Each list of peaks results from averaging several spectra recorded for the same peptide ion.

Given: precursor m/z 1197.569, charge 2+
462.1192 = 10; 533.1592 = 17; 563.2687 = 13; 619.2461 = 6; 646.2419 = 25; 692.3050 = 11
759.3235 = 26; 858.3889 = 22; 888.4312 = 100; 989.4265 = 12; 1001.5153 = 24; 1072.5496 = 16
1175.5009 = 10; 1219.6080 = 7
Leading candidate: C[Carbamidomethyl]EGDAIIVMDAFALPVEGTETR, probability 0.99
Modifications: carbamidomethylation on C1
Labelled peaks: 888.4312 y8, 759.3235 b7, 646.2419 b6, 1001.5153 y9, 858.3889 b8, 533.1592 b5, 1072.5496 y10, 563.2687 y5, 989.4265 b9, 692.3050 y6, 1175.5009 b11, 462.1192 b4, 1219.6080 y11

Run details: Source organism: Zea mays. Ion dissociation was performed by CID.